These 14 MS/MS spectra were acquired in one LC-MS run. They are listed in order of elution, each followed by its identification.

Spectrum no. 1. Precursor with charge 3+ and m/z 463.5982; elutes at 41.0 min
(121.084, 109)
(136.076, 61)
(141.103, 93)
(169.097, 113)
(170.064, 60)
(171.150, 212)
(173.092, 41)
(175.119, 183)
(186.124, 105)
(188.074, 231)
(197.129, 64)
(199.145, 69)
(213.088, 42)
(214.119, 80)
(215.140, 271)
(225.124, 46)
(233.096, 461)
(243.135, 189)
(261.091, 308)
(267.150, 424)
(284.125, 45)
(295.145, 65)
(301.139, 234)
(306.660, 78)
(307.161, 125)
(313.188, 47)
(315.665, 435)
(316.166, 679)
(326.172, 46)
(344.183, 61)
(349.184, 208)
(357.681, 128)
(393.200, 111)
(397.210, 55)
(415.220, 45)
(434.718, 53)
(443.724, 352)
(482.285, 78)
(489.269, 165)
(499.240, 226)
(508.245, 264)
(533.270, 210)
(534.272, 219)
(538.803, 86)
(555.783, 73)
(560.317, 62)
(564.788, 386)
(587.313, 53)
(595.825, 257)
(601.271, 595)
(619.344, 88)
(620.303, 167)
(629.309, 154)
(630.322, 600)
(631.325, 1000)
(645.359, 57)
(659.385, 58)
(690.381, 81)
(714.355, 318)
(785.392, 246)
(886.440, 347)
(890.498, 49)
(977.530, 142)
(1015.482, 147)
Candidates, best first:
- VVNVSSLAHHLGR [highly likely]
Monoisotopic mass: 1387.7684 Da
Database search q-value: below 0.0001
Neutral mass: 1387.773 Da
Fragment ions:
171.150,a2
175.119,y1
199.145,b2
313.188,b3
482.285,y4
489.269,y9 2+
538.803,y10 2+
587.313,y11-NH3 2+
595.825,y11 2+
619.344,y5
645.359,y12 2+
690.381,y6
890.498,y8
977.530,y9
Probable co-eluting peptide: MELETALHDSSR/3 at m/z 463.56, with b2 261.091, y3 349.184, y5 601.271, y6 714.355, y7 785.392, y8 886.440, y9 1015.482

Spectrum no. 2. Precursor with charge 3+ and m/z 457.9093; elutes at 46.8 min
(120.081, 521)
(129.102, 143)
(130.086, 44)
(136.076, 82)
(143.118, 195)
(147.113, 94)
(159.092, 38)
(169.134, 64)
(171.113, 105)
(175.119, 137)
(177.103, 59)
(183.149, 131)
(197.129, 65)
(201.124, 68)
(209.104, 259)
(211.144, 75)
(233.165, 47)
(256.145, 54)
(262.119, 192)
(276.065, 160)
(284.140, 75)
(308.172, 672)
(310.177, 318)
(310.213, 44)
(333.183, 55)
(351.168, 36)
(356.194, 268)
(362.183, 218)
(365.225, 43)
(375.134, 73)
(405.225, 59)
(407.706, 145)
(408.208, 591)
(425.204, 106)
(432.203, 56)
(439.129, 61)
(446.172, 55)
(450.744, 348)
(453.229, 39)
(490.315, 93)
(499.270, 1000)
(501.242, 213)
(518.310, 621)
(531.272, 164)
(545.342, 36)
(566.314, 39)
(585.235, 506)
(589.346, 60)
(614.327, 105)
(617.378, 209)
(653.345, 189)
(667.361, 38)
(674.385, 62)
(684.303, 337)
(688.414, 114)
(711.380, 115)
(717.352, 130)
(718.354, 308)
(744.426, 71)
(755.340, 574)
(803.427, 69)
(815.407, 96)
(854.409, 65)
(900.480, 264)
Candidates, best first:
- AHVPLVAVC(cam)DYK [almost certain]
Monoisotopic mass: 1370.7017 Da
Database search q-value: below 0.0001
Organism: Cricetulus griseus
Neutral mass: 1370.706 Da
Fragment ions:
129.102,y1-H2O
130.086,y1-NH3
136.076,imm Y
147.113,y1
209.104,b2
308.172,b3
310.177,y2
310.213,int(VPL)
375.134,int(VC(cam)D)
405.225,b4
425.204,y3
439.129,int(C(cam)DY)
446.172,int(AVC(cam)D)
490.315,a5
518.310,b5
585.235,y4
617.378,b6
684.303,y5
688.414,b7
755.340,y6
854.409,y7

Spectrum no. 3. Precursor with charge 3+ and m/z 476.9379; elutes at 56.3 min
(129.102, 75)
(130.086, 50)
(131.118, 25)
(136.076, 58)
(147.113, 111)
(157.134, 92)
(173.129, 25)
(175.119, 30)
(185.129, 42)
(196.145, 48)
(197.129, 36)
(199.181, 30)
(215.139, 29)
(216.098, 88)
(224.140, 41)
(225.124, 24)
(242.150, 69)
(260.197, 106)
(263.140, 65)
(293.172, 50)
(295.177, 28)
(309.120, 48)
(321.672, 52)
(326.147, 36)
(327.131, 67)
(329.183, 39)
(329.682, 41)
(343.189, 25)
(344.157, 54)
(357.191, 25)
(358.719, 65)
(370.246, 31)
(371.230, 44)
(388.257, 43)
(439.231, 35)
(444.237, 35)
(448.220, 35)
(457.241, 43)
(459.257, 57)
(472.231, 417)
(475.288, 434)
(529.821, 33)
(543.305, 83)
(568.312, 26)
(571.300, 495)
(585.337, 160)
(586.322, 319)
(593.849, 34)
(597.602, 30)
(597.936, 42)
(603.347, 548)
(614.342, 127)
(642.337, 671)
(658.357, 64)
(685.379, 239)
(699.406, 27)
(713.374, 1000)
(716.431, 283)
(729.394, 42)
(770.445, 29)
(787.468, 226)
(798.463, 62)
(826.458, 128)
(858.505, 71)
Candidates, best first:
- RWEVAALQSQLK [almost certain]
Monoisotopic mass: 1427.7885 Da
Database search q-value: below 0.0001
Organism: Cricetulus griseus
Neutral mass: 1427.792 Da
Fragment ions:
129.102,y1-H2O
130.086,y1-NH3
147.113,y1
157.134,int(AL-CO)
185.129,int(AL)
216.098,int(QS)
242.150,int(LQ)
260.197,y2
293.172,y5-H2O 2+
321.672,b5 2+
326.147,int(QSQ-H2O)
329.183,int(LQS)
343.189,b2
344.157,int(QSQ)
357.191,b6 2+
358.719,y6 2+
370.246,y3-H2O
371.230,y3-NH3
388.257,y3
444.237,a3
457.241,int(LQSQ)
472.231,b3
475.288,y4
543.305,a4
571.300,b4
585.337,y5-H2O
586.322,y5-NH3
603.347,y5
614.342,a5
642.337,b5
685.379,a6
699.406,y6-NH3
713.374,b6
716.431,y6
770.445,y7-NH3
787.468,y7
798.463,a7
826.458,b7
858.505,y8

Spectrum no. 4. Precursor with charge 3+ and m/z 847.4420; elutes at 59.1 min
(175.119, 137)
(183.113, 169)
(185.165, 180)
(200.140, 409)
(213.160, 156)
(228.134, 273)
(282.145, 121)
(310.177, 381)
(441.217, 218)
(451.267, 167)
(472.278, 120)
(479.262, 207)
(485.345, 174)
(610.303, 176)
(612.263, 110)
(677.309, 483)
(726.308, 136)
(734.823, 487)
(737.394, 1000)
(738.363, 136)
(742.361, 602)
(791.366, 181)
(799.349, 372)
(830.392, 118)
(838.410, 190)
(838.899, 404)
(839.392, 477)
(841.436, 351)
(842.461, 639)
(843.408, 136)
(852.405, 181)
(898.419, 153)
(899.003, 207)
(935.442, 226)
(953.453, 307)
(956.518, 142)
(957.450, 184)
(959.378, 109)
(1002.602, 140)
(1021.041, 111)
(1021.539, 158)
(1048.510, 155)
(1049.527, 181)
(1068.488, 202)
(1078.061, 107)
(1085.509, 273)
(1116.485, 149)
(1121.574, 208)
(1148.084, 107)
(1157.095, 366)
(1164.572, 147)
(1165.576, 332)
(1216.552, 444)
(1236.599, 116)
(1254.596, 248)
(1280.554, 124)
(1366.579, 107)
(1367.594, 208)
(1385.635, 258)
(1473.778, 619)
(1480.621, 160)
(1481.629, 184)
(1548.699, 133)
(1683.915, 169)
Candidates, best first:
- QVASNEDLPIPMENPYKEPLKK [almost certain]
Monoisotopic mass: 2539.2992 Da
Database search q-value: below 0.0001
Organism: Cricetulus griseus
Neutral mass: 2539.304 Da
Fragment ions:
200.140,a2
228.134,b2
282.145,b3-NH3
485.345,y4
612.263,b6-NH3
726.308,b7-H2O
737.394,y12 2+
839.392,b8-H2O
841.436,p-H2O 3+
842.461,y14 2+
899.003,y15 2+
956.518,y16 2+
1002.602,y8
1021.041,y17 2+
1021.539,y17 2+ iso1
1049.527,b10-H2O
1078.061,y18 2+
1121.574,y19 2+
1148.084,y20-H2O 2+
1157.095,y20 2+
1473.778,y12
1683.915,y14

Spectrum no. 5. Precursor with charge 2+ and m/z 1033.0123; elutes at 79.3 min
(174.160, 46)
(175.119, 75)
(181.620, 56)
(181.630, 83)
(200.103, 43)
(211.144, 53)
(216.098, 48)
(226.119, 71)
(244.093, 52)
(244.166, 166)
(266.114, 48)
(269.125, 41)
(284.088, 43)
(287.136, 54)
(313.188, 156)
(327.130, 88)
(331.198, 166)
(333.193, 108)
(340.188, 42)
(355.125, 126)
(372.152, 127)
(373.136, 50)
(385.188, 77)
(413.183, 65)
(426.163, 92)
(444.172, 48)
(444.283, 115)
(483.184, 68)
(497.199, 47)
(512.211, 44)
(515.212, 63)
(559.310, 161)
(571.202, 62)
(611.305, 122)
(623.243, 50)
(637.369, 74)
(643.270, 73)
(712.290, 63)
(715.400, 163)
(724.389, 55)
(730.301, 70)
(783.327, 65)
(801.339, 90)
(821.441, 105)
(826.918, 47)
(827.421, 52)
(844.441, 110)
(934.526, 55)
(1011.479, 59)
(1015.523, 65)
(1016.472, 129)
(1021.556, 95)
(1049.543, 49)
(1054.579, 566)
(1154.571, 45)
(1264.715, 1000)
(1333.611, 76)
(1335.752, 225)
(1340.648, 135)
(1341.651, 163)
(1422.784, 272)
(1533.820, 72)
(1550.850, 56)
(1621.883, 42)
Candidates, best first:
- (pyro)-QGPFPSKPQVPDNDEIWK [highly likely]
Monoisotopic mass: 2063.9953 Da
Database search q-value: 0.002
Neutral mass: 2064.010 Da
Fragment ions:
266.114,b3
333.193,y2
385.188,a4
413.183,b4
826.918,y14 2+
827.421,y14 2+ iso1
1016.472,y8
1049.543,b10
1340.648,y11
1341.651,y11 iso1

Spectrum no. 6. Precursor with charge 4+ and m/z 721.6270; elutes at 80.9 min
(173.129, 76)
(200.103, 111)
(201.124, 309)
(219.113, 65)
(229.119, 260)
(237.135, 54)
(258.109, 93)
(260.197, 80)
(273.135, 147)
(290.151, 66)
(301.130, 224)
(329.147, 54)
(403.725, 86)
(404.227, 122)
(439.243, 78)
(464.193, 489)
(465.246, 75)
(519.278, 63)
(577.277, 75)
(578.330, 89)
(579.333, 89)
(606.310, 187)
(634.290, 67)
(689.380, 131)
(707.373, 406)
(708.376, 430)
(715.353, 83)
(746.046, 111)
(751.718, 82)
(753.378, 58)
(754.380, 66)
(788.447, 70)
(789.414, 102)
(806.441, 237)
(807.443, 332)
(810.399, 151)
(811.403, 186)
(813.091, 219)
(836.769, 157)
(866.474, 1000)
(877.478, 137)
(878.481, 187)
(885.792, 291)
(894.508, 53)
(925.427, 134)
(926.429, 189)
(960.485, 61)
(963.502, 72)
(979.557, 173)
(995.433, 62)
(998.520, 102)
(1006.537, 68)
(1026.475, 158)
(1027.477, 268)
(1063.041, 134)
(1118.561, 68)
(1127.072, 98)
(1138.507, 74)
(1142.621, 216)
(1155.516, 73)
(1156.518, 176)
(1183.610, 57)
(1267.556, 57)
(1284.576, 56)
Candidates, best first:
- VEFAALQEALDHALTEKEGKDQELAK [highly likely]
Monoisotopic mass: 2882.4662 Da
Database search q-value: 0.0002
Neutral mass: 2882.479 Da
Fragment ions:
201.124,a2
229.119,b2
751.718,y20 3+
789.414,y21 3+
813.091,y22 3+
836.769,y23 3+
885.792,y24 3+
1063.041,y19 2+
1118.561,y20-NH3 2+
1127.072,y20 2+
1183.610,y21 2+
Probable co-eluting peptide: HVDLLEVAQETDGFSGSDLK/3 at m/z 720.69, with b2 237.135, y2 260.197, b4 465.246, y5 519.278, b5 578.330, y6 606.310, b6 707.373, y7 753.378, b7 806.441, y8 810.399, b8 877.478, y9 925.427, y10 1026.475, y11 1155.516

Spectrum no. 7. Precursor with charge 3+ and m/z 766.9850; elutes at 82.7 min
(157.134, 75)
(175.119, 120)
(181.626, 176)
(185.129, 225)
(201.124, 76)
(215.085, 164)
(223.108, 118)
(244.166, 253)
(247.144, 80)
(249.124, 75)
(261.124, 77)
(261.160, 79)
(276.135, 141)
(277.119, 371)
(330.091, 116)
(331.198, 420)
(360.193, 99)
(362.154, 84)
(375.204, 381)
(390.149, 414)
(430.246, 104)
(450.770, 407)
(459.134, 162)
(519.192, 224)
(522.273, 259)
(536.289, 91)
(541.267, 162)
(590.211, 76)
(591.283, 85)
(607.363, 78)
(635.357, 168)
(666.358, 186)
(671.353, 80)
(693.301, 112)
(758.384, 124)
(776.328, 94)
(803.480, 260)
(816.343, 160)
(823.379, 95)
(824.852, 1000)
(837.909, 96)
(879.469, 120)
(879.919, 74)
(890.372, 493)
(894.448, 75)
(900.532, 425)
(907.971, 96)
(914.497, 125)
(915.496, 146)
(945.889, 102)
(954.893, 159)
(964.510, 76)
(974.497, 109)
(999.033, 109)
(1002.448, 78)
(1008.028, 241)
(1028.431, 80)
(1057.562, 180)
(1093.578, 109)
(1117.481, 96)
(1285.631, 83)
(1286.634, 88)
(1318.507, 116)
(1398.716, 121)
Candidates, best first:
- SYNPFDDDVEDEDSGPSPWK [highly likely]
Monoisotopic mass: 2297.9237 Da
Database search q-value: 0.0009
Neutral mass: 2297.933 Da
Fragment ions:
223.108,a2
430.246,y3
671.353,y6
758.384,y7
1002.448,y9
1117.481,y10

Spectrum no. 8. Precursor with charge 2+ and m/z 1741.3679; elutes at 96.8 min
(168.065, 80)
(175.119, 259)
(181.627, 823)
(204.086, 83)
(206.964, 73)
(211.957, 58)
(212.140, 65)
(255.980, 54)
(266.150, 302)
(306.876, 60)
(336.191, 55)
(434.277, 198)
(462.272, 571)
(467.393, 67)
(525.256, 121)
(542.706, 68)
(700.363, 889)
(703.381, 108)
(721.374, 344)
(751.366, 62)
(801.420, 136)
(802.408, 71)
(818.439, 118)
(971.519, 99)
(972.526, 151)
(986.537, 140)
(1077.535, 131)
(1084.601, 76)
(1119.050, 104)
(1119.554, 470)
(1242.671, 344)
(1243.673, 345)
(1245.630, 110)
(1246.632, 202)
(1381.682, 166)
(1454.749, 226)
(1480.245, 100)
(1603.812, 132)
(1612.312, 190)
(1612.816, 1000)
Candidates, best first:
- GAMPPAPVPTGTPAPPGPATMMPDGTLGLTPPTTER [highly likely]
Monoisotopic mass: 3480.7091 Da
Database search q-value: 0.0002
Organism: Cricetulus griseus
Neutral mass: 3480.721 Da
Fragment ions:
175.119,y1
266.150,int(PPA)
462.272,int(PPAPV)
525.256,b6
700.363,y6
721.374,b8
801.420,y7
971.519,y9
1077.535,b12
1084.601,y10
1119.050,y22 2+
1242.671,y12
1243.673,y12 iso1
1245.630,b14
1454.749,y14

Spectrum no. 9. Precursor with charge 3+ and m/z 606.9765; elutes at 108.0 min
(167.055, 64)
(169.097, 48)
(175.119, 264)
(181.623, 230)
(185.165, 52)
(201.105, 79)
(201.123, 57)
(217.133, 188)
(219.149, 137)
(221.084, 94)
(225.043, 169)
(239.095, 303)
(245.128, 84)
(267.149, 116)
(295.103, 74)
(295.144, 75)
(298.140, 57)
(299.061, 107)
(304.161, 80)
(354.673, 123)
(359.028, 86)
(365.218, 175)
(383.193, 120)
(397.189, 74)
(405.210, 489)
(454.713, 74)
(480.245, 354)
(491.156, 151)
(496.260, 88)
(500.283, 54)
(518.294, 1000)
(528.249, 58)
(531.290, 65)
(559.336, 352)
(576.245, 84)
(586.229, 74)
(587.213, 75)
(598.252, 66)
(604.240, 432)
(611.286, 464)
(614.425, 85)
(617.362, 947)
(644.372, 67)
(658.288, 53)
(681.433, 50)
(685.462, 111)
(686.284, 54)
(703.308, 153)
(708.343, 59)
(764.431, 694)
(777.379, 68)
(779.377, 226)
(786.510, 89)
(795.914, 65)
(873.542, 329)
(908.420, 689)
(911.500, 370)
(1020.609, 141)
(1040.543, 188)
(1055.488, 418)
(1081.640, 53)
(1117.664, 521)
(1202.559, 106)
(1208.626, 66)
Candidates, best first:
- MPPAVDPAEFFVLTER [almost certain]
Monoisotopic mass: 1817.9022 Da
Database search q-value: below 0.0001
Neutral mass: 1817.908 Da
Fragment ions:
169.097,int(PA)
175.119,y1
201.105,a2
267.149,int(FF-CO)
295.144,int(FF)
298.140,int(PAE)
304.161,y2
365.218,int(PPAV)
383.193,int(PAVD)
397.189,b4
405.210,y3
480.245,int(PPAVD)
496.260,b5
500.283,y4-H2O
518.294,y4
611.286,b6
617.362,y5
708.343,b7
764.431,y6
779.377,b8
795.914,y14 2+
908.420,b9
911.500,y7
1040.543,y8
1055.488,b10
1202.559,b11
1208.626,y10
Probable co-eluting peptide: SC(cam)ENLVPFSTALQLLK/3 at m/z 607.33, with b4 491.156, b5 604.240, y5 614.425, y6 685.462, b6 703.308, y7 786.510, y8 873.542, y9 1020.609, y10 1117.664

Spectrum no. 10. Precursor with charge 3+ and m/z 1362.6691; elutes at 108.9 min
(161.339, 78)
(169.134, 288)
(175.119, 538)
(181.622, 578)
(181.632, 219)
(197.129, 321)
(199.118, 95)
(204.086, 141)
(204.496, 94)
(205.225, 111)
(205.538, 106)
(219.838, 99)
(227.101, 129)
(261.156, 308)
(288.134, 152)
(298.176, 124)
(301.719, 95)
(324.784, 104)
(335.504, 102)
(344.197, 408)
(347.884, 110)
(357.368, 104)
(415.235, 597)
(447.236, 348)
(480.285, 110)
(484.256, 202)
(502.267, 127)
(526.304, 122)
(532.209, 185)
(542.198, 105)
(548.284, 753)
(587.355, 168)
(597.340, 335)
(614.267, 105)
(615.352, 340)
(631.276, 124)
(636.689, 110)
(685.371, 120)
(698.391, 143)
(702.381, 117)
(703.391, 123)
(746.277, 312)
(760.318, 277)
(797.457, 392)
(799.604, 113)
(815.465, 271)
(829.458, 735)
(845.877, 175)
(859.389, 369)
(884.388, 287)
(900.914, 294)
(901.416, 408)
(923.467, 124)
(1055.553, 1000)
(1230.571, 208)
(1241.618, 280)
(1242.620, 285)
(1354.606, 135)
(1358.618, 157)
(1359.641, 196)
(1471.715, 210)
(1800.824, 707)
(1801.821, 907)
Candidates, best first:
- VTPVFASIPSDMTVEVGTNVQLPC(cam)SSQGEPEPAITWNK [highly likely]
Monoisotopic mass: 4084.9762 Da
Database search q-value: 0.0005
Organism: Cricetulus griseus
Neutral mass: 4084.985 Da
Fragment ions:
169.134,int(PV-CO)
197.129,int(PV)
227.101,int(EP)
261.156,y2
288.134,int(TW)
298.176,b3
344.197,int(PVF)
415.235,y7 2+
447.236,y3
502.267,int(PVFAS)
526.304,b5-H2O
532.209,int(PSDMT)
548.284,y4
587.355,a6
597.340,b6-H2O
615.352,b6
631.276,int(PSDMTV)
702.381,b7
797.457,b8-H2O
815.465,b8
829.458,y7
900.914,y16 2+
901.416,y16 2+ iso1
1055.553,y9
1241.618,y11
1242.620,y11 iso1
1800.824,y16
1801.821,y16 iso1

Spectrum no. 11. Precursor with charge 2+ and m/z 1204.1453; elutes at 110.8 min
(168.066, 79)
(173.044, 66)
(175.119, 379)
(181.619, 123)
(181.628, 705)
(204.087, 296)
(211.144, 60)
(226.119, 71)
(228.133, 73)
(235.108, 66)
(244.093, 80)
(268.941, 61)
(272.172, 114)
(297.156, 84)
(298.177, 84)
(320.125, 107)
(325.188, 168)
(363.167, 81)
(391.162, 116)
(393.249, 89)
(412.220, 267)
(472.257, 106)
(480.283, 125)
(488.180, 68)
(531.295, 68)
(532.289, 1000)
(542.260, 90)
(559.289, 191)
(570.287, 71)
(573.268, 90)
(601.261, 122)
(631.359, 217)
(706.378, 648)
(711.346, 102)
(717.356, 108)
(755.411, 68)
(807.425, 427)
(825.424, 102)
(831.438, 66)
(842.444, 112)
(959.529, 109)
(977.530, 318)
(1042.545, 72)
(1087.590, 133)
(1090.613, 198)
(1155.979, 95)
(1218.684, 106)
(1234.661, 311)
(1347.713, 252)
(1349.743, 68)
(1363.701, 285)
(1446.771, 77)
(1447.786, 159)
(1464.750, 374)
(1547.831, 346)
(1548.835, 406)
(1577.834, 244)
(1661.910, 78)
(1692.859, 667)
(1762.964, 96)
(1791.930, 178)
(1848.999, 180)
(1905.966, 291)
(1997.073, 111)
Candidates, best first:
- SPLNFSTITVEQLGITPESFVK [almost certain]
Monoisotopic mass: 2406.2682 Da
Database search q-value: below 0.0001
Neutral mass: 2406.276 Da
Fragment ions:
298.177,b3
325.188,int(PLN)
393.249,y3
412.220,b4
472.257,int(PLNF)
480.283,y4
531.295,a5
542.260,b5-NH3
559.289,b5
706.378,y6
807.425,y7
842.444,b8-H2O
959.529,y9-H2O
977.530,y9
1090.613,y10
1218.684,y11
1347.713,y12
1446.771,y13
1547.831,y14
1548.835,y14 iso1
1848.999,y17
Probable co-eluting peptide: FDGALNVDLTEFQTNLVPYPR/2 at m/z 1205.11, with y1 175.119, y2 272.172, b3 320.125, b4 391.162, y4 532.289, y5 631.359, b7 717.356, y9 1087.590, y10 1234.661, y11 1363.701, y12 1464.750, y13 1577.834, y14 1692.859, y15 1791.930, y16 1905.966

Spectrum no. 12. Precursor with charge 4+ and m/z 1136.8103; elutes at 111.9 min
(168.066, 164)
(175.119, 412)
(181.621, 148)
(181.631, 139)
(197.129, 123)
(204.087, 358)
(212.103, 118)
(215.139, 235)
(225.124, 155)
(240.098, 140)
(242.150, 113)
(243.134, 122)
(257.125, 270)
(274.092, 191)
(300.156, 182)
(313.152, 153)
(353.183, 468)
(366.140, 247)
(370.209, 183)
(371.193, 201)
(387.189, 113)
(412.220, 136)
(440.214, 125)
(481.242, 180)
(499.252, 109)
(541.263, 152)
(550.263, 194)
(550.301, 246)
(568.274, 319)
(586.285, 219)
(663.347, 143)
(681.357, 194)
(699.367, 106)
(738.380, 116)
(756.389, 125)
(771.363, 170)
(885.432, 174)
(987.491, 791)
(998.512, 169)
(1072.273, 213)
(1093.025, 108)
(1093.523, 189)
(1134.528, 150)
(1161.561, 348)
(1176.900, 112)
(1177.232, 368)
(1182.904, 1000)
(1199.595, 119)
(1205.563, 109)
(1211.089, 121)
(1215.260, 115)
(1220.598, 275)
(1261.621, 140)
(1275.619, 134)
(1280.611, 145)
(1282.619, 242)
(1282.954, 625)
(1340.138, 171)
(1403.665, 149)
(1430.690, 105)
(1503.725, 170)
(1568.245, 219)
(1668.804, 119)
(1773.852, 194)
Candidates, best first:
- ELQQSLGELPNTVESLQEQVHSLLSQDHAQAM(ox)PPQDFLDR [almost certain]
Monoisotopic mass: 4543.1925 Da
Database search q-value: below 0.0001
Neutral mass: 4543.212 Da
Fragment ions:
175.119,y1
212.103,int(PN)
215.139,a2
225.124,b2-H2O
242.150,int(LQ)
243.134,b2
257.125,int(QQ)
300.156,int(LGE)
313.152,int(PNT)
353.183,b3-H2O
370.209,int(LQQ)
371.193,b3
387.189,int(SLGE)
412.220,int(PNTV)
481.242,b4-H2O
499.252,b4
541.263,int(PNTVE)
550.301,y4
568.274,b5-H2O
586.285,b5
681.357,b6-H2O
699.367,b6
738.380,b7-H2O
756.389,b7
771.363,y13 2+
885.432,b8
987.491,y8
998.512,b9
1093.025,y19 2+
1093.523,y19 2+ iso1
1134.528,y9
1161.561,y20 2+
1182.904,y31 3+
1205.563,y10
1211.089,y21 2+
1220.598,y32 3+
1282.619,y34 3+
1282.954,y34 3+ iso1
1403.665,y24 2+
1503.725,y26 2+
1568.245,y27 2+
1773.852,y31 2+

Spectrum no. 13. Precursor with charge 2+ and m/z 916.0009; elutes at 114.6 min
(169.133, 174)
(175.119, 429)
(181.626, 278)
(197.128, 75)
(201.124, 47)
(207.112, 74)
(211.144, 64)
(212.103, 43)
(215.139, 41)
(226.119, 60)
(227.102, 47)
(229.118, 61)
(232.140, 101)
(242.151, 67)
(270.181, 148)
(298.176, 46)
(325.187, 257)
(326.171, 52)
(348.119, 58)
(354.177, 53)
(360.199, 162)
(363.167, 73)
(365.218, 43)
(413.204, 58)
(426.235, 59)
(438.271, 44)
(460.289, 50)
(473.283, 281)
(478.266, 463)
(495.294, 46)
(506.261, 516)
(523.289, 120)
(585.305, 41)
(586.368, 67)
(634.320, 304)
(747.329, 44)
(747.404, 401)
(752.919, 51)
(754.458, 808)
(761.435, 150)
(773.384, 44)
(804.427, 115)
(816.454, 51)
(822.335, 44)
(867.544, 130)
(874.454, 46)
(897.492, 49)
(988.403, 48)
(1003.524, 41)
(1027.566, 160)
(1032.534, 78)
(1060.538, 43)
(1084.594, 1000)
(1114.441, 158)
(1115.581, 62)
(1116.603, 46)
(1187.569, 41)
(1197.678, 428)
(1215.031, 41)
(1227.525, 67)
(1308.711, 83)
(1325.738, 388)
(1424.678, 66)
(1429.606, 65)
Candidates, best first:
- (pyro)-QPTPVQLGC(cam)IPAILQGR [almost certain]
Monoisotopic mass: 1829.9822 Da
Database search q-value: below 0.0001
Organism: Cricetulus griseus
Neutral mass: 1829.987 Da
Fragment ions:
169.133,int(PV-CO)
175.119,y1
197.128,int(PV)
211.144,int(IP)
232.140,y2
242.151,int(QL)
298.176,int(TPV)
325.187,int(PVQ)
360.199,y3
426.235,int(TPVQ)
438.271,int(PVQL)
473.283,y4
478.266,a5
495.294,int(PVQLG)
506.261,b5
523.289,int(PTPVQ)
586.368,y5
634.320,b6
747.404,b7
752.919,y14-NH3 2+
754.458,y7
761.435,y14 2+
804.427,b8
867.544,y8
1027.566,y9
1084.594,y10
1197.678,y11
1308.711,y12-NH3
1325.738,y12
Probable co-eluting peptide: QAPLAYEPFSTLAMIYEDQGDMEK/3 at m/z 916.43, with b7 773.384, y7 822.335, y9 1114.441, y10 1227.525, y12 1429.606

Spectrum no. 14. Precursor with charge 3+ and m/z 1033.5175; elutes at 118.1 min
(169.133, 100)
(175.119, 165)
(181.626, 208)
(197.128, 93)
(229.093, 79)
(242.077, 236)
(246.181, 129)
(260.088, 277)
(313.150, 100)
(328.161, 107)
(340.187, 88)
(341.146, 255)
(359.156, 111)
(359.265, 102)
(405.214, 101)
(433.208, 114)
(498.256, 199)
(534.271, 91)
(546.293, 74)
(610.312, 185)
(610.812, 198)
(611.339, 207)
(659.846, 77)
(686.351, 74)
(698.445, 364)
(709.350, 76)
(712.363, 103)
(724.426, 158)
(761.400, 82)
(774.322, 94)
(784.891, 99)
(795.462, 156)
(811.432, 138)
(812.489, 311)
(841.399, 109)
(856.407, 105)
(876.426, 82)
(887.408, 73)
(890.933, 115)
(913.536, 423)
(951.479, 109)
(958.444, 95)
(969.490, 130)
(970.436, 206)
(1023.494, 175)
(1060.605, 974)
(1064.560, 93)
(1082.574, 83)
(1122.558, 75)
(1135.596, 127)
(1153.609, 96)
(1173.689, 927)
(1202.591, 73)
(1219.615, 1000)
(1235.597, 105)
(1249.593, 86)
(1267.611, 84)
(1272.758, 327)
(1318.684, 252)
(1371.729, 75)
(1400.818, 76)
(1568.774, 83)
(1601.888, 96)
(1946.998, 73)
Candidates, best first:
- FDGILGM(ox)GYPSISVNNVVPVFDNLMQQK [highly likely]
Monoisotopic mass: 3097.5253 Da
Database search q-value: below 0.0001
Organism: Cricetulus griseus
Neutral mass: 3097.531 Da
Fragment ions:
328.161,int(VNN)
405.214,a4
433.208,b4
534.271,y4
546.293,b5
610.312,y10 2+
610.812,y10 2+ iso1
659.846,y11 2+
686.351,b7-CH4SO
761.400,y6
876.426,y7
970.436,b9
1023.494,y8
1122.558,y9
1202.591,y10-NH3
1219.615,y10
1249.593,b12-H2O
1267.611,b12
1318.684,y11
Probable co-eluting peptide: DGSVPLSAEILAGGC(cam)AGGSQVIFTNPLEIVK/3 at m/z 1033.88, with y2 246.181, b3 260.088, b4 359.156, y3 359.265, y6 698.445, y7 812.489, b9 856.407, y8 913.536, b10 969.490, y9 1060.605, b11 1082.574, b12 1153.609, y10 1173.689, y11 1272.758, y12 1400.818, y15 1601.888, y19 1946.998

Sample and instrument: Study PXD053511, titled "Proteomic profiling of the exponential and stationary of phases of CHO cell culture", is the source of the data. Organism of origin: Cricetulus griseus. Recorded for this sample: strain: CHO-K1GS (non-antibody producing); material: cell pellet; medium: CD FortiCHO with 4 mM L-glutamine; treatment: cycloheximide before harvest; dose: 100 µg/ml for 5 min; time: 96 h (exponential phase). Enzyme: trypsin. Mass spectrometer Orbitrap Eclipse, fragmentation HCD.